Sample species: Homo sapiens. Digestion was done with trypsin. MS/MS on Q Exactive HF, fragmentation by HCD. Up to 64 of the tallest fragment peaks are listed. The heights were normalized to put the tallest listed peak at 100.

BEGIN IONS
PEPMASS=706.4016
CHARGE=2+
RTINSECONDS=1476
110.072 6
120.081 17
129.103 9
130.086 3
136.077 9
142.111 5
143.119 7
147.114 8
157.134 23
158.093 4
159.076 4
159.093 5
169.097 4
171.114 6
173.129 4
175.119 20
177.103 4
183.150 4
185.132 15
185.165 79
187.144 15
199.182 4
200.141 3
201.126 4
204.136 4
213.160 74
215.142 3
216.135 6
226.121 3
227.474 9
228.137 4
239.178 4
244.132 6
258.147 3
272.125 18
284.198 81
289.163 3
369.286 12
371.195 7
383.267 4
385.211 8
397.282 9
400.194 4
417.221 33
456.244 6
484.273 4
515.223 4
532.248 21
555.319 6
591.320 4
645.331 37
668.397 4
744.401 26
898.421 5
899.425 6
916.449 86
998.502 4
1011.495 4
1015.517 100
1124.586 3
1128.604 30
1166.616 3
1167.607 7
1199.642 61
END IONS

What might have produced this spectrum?
- LVAIVD(cam)VIDQNR | 90%

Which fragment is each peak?
175.12: y1
289.16: y2
417.22: y3
532.25: y4
645.33: y5
744.40: y6
916.45: y7
1015.52: y8
1128.60: y9
1199.64: y10
213.16: b2
284.20: b3
397.28: b4
668.40: b6
158.09: y1-NH3
400.19: y3-NH3
515.22: y4-NH3
899.43: y7-NH3
591.32: y10-H2O 2+
185.17: a2
369.29: a4
143.12: internal VA-CO
171.11: internal VA
244.13: internal VD(cam)-CO
272.13: internal VD(cam)
371.20: internal VD(cam)V
383.27: internal VAIV
385.21: internal IVD(cam)
456.24: internal AIVD(cam)

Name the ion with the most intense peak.
m/z 1015.517 is due to y8, that is, the last 8 residues (VDVIDQNR), charge 1+.

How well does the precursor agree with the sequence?
Calculated m/z 706.3988 implies an error of +3.9 ppm.

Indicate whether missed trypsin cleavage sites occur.
Zero.

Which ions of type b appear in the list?
b2, b3, b4 and b6.